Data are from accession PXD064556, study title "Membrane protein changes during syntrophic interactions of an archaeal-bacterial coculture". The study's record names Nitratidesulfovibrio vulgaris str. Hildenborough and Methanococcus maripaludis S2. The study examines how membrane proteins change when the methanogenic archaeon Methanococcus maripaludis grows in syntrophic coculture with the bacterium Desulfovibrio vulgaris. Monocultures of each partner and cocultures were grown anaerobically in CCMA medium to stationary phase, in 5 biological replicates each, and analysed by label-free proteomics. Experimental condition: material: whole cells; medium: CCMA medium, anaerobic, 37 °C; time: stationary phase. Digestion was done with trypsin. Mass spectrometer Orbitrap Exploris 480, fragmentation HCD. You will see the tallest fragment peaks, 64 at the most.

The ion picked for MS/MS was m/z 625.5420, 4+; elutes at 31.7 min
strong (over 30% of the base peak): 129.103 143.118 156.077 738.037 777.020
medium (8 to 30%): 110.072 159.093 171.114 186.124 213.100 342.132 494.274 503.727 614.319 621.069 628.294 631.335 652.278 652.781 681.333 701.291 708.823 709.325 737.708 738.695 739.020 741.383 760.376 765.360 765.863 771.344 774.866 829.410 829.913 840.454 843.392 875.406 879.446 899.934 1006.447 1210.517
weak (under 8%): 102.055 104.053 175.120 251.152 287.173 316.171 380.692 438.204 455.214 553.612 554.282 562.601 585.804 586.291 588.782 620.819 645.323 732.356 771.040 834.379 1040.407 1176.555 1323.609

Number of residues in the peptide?
Peptide length = 23 residues.

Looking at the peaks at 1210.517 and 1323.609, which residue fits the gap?
Difference 113.092, in line with leucine or isoleucine (L/I) (residue mass 113.084).

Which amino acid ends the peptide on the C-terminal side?
R (arginine).

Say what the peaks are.
143.118 is a2; 777.020 is y21^3; 110.072 is Imm-H; 171.114 is b2; 1006.447 is y8; 843.392 is y15^2; 875.406 is y7; 494.274 is y4; 1210.517 is b12; 765.863 is y14-H2O^2; 503.727 is y8^2; 631.335 is y5; 701.291 is b7; 774.866 is y14^2; 681.333 is y18^3; 760.376 is y6; 899.934 is y16^2; 159.093 is Imm-W; 316.171 is y5^2; 588.782 is y10^2; 104.053 is Imm-M; 1176.555 is y10; 645.323 is y11^2; 438.204 is y7^2; 175.120 is y1; 562.601 is y15^3; 1323.609 is b13; 102.055 is Imm-E; 251.152 is int(LH); 380.692 is y6^2

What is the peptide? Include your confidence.
AVDGDGWLHSGDLGIMDEHGYVR (99%)
Another precursor seems to contribute: TGKPDEIVKILSEEEKDEMIGH (4+), giving 156.077 is y1; 213.100 is y2; 287.173 is b3; 628.294 is b6; 741.383 is b7; 840.454 is b8